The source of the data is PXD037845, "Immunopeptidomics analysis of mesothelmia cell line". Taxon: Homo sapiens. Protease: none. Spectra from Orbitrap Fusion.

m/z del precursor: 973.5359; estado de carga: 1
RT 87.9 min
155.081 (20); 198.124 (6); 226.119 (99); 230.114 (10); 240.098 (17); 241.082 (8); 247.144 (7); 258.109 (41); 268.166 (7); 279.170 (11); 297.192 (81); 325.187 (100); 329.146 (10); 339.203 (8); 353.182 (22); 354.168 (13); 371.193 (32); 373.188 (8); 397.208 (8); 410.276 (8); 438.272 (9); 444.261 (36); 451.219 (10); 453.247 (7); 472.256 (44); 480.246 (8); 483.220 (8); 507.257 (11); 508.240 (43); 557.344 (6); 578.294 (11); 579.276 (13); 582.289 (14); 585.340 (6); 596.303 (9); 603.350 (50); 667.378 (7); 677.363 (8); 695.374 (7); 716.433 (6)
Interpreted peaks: 279.170 y2+, 603.350 y6+, 716.433 y7+, 258.109 b2+, 371.193 b3+, 596.303 b6+, 695.374 b7+, 451.219 b4-NH3+, 507.257 b5-H2O+, 508.240 b5-NH3+, 578.294 b6-H2O+, 579.276 b6-NH3+, 677.363 b7-H2O+, 230.114 a2+, 667.378 a7+, 226.119 int(PGA), 268.166 int(LPG), 325.187 int(PGAV), 339.203 int(LPGA), 397.208 int(ELPG), 472.256 int(PGAVF)
Top candidate: QELPGAVFI (high)
Theoretical neutral mass: 972.5280 Da
Error: +0.6 ppm
Bonds covered: 4 of 8
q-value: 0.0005
Source protein: L-fucose dehydrogenase (HSD17B14, Q9BPX1)
Position in protein: 51-59
Protein's organism: Homo sapiens
Measured neutral mass: 972.529 Da